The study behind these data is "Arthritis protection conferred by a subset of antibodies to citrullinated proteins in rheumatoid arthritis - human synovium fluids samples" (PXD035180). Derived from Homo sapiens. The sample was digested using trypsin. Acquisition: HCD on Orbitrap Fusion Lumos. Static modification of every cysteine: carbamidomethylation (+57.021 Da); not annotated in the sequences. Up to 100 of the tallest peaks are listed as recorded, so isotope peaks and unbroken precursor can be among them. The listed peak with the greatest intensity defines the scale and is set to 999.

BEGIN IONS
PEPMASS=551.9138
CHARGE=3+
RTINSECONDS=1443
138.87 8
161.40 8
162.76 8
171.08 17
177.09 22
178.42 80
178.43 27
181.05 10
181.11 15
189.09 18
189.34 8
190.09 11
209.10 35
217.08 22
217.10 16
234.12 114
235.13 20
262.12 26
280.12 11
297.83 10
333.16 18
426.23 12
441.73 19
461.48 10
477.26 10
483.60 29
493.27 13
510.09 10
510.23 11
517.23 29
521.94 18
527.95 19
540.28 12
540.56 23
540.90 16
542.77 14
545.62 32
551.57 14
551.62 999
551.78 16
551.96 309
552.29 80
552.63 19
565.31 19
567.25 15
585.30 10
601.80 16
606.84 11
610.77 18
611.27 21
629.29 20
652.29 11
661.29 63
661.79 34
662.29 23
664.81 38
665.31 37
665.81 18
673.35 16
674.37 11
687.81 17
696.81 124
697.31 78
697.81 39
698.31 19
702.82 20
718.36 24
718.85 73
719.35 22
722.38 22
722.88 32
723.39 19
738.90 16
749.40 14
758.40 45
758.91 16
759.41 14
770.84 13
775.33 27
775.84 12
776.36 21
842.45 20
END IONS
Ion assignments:
m/z 629.29: y5
m/z 510.23: y8++
m/z 567.25: y9++
m/z 610.77: y10++
m/z 661.29: y11++
m/z 696.81: y12++
m/z 262.12: b2
m/z 333.16: b3
m/z 652.29: y11-H2O++
m/z 664.81: y12-CH4SO++
m/z 687.81: y12-H2O++
m/z 234.12: a2
m/z 235.13: a2 13C
m/z 611.27: y10++ 13C
m/z 661.79: y11++ 13C
m/z 662.29: y11++ 13C2
m/z 665.31: y12-CH4SO++ 13C
m/z 665.81: y12-CH4SO++ 13C2
m/z 697.31: y12++ 13C
m/z 697.81: y12++ 13C2
m/z 698.31: y12++ 13C3
Candidate peptides:
#1 NFATSNKM(ox)DM(ox)TFSK [0.90]
Modified residues: oxidation on M8 and oxidation on M10
Formula: C69H108N18O25S2
Monoisotopic mass: 1652.7174 Da
Share of listed intensity explained: 23%
Cleavages seen: 6 of 13
Taxon: Homo sapiens
Observed mass: 1652.720 Da